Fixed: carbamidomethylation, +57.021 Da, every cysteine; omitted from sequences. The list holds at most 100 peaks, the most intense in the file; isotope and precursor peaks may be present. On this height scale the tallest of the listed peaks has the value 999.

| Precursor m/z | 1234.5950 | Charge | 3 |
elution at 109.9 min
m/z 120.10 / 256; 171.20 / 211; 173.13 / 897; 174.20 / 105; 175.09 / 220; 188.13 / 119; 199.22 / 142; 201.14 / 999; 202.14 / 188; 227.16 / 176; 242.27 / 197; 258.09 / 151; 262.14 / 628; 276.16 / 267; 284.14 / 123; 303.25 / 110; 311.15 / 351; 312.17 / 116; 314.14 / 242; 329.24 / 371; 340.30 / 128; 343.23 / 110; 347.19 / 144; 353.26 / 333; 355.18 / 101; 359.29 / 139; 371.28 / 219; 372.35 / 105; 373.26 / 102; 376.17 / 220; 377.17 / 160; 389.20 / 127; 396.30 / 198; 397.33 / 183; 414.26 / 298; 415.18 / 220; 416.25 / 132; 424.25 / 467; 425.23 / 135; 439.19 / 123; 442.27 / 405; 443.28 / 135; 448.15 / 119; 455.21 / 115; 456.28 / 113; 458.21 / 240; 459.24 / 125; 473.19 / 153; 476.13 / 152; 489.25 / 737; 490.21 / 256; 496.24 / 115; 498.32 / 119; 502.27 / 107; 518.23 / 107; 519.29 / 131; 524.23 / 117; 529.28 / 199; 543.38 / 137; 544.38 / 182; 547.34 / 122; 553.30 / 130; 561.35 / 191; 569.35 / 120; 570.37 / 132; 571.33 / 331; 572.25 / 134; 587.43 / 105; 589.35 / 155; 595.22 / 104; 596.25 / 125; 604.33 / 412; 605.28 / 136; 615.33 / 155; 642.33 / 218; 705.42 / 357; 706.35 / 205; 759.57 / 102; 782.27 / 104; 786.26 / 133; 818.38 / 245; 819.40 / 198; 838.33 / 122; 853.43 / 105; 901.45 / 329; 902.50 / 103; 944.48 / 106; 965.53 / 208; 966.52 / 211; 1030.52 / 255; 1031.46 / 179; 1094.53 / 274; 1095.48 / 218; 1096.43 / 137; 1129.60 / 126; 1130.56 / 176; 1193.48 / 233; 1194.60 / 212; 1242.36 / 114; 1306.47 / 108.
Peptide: SLIGAFAGSNPAAFHAQDGSGYQFLVEM(+15.99)LTDLNSR at M+1
Match confidence: likely, 70%
Other contenders: SLIGAFAGSNPAAFHAEDGSGYQFLVEM(+15.99)LTDLNSR (unlikely, 15%)
Another sequence also explains some of the peaks.
Measured neutral mass: 3700.763 Da (M+1 peak)
Interpreted peaks, assuming the first:
120.10: immonium F
173.13: a2
175.09: y1
201.14: b2
262.14: y2
314.14: b3
343.23: a4
353.26: b4-H2O or y6++
371.28: b4
376.17: y3
414.26: a5
424.25: b5-H2O
425.23: b5-H2O isotope
442.27: b5
443.28: b5 isotope
489.25: y4
490.21: y4 isotope
561.35: a6
571.33: b6-H2O
572.25: b6-H2O isotope
589.35: b6
604.33: y5
605.28: y5 isotope
642.33: b7-H2O
705.42: y6
706.35: y6 isotope
818.38: y7
901.45: y15++ or b10-NH3
965.53: y8
1094.53: y9
1095.48: y9 isotope
1129.60: a13
1130.56: y20++
1193.48: y10
1194.60: y10 isotope

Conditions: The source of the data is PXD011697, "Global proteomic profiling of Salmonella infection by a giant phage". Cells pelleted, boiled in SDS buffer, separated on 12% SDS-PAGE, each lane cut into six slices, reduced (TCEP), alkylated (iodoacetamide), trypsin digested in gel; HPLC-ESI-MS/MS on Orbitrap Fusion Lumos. Sample details: organism: Salmonella enterica serovar Typhimurium; material: cells; medium: M9CA medium with glucose. The protease used was trypsin. Instrument used: Orbitrap Fusion Lumos. Fragment masses are of low resolution, good to about 0.5 m/z.